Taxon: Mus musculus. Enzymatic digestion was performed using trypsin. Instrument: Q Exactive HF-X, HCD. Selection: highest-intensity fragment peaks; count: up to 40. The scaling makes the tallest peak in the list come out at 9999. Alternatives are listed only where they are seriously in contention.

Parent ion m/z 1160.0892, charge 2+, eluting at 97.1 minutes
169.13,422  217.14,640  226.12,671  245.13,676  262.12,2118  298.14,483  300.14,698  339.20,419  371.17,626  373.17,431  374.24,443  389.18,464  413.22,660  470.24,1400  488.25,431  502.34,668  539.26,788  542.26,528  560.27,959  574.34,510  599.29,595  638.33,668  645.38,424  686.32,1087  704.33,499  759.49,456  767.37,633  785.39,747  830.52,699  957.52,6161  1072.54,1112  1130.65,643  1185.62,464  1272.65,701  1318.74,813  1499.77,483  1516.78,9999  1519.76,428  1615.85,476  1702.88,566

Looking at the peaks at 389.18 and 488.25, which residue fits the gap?
gap=99.07; residue=valine (V); residue mass=99.07

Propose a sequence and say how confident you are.
MLGSVESVPFSLDPNTAAGWLK
Estimated probability: 99%
Other contenders: -

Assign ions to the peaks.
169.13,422 [none]  217.14,640 [a2]  226.12,671 [none]  245.13,676 [b2]  262.12,2118 [none]  298.14,483 [none]  300.14,698 [none]  339.20,419 [none]  371.17,626 [b4-18]  373.17,431 [int. GSVE]  374.24,443 [none]  389.18,464 [b4]  413.22,660 [none]  470.24,1400 [b5-18]  488.25,431 [b5]  502.34,668 [none]  539.26,788 [none]  542.26,528 [none]  560.27,959 [int. PFSLD]  574.34,510 [y5]  599.29,595 [b6-18]  638.33,668 [none]  645.38,424 [y6]  686.32,1087 [b7-18]  704.33,499 [b7]  759.49,456 [none]  767.37,633 [none]  785.39,747 [b8-18]  830.52,699 [none]  957.52,6161 [y9]  1072.54,1112 [y10]  1130.65,643 [none]  1185.62,464 [y11]  1272.65,701 [y12]  1318.74,813 [none]  1499.77,483 [y14-17]  1516.78,9999 [y14]  1519.76,428 [none]  1615.85,476 [y15]  1702.88,566 [y16]

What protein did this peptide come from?
E3 ubiquitin-protein ligase TRIM35 (Trim35, Q8C006), residues 295 to 316.

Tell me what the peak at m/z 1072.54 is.
Assignment for m/z 1072.54: y10, i.e. the last 10 residues (DPNTAAGWLK), charge 1+.